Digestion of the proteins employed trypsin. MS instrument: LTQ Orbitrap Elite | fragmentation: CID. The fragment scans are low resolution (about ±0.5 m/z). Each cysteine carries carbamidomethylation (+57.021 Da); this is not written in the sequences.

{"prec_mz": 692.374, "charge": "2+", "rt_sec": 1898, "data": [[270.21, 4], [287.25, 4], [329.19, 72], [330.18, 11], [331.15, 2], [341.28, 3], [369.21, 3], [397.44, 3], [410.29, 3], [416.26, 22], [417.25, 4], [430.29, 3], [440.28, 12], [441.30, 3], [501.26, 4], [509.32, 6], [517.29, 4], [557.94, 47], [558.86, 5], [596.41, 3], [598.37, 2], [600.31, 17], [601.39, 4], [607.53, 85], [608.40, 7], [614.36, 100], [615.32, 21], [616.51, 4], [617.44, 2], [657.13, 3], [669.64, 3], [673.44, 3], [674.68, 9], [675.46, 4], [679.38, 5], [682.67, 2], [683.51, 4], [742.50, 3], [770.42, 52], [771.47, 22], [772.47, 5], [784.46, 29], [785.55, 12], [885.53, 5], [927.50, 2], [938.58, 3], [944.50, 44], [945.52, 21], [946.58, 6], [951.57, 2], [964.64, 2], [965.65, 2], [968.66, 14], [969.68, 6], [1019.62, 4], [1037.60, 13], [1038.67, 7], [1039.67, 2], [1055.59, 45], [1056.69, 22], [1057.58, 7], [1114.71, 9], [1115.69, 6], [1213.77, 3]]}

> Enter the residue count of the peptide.
Peptide length = 12 residues.

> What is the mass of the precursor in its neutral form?
Mass (neutral) 1382.733 Da, computed as (m/z − 1.00728) × 2.

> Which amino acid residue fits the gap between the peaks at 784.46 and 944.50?
A difference of 160.04 is observed; it matches cysteine (C) with carbamidomethylation, residue mass 160.03.

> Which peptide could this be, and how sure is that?
AVVK[Acetyl]CK[Acetyl]PTSPGR
How sure: confident
Alternative assignments: -

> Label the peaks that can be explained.
270.21 b3
329.19 y3
416.26 y4
417.25 y4 iso1
440.28 b4
441.30 b4 iso1
517.29 y5
557.94 y9²⁺
600.31 b5
601.39 b5 iso1
607.53 y10²⁺
614.36 y6
615.32 y6 iso1
683.51 precursor-H2O²⁺
742.50 a6
770.42 b6
771.47 b6 iso1
784.46 y7
785.55 y7 iso1
927.50 y8-NH3
944.50 y8
945.52 y8 iso1
951.57 b8-NH3
968.66 b8
969.68 b8 iso1
1037.60 b9-H2O
1055.59 b9
1056.69 b9 iso1
1114.71 y9
1115.69 y9 iso1
1213.77 y10

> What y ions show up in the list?
y3, y4, y5, y6, y7, y8, y9 and y10.

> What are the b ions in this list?
b3, b4, b5, b6, b8 and b9.

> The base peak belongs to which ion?
m/z: 614.36 | Ion: y6 | Description: the last 6 residues (PTSPGR), charge 1+